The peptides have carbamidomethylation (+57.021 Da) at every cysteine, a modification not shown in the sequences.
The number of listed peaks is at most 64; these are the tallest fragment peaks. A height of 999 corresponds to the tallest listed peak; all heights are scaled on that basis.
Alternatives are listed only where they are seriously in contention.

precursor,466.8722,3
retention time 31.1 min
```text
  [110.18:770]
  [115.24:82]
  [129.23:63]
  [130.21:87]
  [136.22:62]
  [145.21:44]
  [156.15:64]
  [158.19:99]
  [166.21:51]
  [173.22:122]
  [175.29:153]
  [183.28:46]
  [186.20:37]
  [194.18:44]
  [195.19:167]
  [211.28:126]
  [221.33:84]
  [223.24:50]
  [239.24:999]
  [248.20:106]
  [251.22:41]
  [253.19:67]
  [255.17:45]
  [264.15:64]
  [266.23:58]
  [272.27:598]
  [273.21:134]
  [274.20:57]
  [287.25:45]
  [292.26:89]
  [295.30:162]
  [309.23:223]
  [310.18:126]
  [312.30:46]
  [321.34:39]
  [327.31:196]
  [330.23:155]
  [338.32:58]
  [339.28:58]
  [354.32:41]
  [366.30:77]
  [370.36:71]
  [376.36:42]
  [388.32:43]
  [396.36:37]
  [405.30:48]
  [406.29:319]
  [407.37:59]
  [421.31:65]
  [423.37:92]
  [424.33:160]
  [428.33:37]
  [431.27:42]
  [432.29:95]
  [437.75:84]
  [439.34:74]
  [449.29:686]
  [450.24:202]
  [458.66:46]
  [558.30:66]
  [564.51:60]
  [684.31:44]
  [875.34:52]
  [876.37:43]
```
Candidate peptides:
1. (+42.01)-DDERYPGHDPR (70%)
2. anything else (30%)
Fragment annotation:
y1: 175.29
y2: 272.27
y7(2+): 421.31
b1: 158.19
b4: 558.30
b7: 875.34
a1: 130.21
imm H: 110.18
imm Y: 136.22

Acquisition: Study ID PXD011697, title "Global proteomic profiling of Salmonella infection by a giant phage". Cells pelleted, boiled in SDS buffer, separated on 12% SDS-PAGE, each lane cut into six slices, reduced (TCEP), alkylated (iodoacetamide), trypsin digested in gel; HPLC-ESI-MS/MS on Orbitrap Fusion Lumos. Experimental condition: organism: Salmonella enterica serovar Typhimurium; material: cells; medium: M9CA medium with glucose. Cleaved with trypsin. The instrument was Orbitrap Fusion Lumos. Expect fragment mass errors of up to 0.5 m/z.